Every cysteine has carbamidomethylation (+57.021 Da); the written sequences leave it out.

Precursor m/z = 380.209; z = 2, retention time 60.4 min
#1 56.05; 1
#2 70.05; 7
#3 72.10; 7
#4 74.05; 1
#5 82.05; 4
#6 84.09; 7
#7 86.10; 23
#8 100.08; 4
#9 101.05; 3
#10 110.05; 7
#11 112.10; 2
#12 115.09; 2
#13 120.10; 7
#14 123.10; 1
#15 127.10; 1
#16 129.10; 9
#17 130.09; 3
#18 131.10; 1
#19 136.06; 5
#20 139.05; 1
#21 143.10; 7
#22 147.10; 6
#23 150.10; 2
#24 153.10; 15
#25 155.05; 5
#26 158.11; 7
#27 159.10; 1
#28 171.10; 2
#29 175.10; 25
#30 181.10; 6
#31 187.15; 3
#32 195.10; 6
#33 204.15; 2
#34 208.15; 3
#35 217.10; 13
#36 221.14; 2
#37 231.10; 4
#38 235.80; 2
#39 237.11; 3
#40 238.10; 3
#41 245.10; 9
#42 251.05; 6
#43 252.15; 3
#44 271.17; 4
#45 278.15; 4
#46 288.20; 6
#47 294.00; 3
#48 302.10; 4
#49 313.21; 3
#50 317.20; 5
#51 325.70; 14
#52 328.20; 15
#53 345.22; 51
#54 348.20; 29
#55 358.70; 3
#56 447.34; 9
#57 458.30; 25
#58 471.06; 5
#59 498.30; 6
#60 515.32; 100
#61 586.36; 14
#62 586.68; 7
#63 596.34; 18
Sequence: [Acetyl]-MAGALVR
Est. probability: 70%
Alternative assignments: none
Neutral mass: 758.403 Da
Peak assignments: 86.10 (imm. L/I), 217.10 (a2), 245.10 (b2), 458.30 (y4), 498.30 (y5-NH3), 515.32 (y5), 586.36 (y6)

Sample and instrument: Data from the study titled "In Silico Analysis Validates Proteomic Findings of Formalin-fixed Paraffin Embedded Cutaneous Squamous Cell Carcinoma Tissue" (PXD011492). Species: Homo sapiens. Recorded for this sample: material: skin tissue, formalin-fixed paraffin-embedded, laser-capture microdissected; clinical group: normal skin. Proteins were subjected to digestion with trypsin. The instrument in this experiment was LTQ Orbitrap.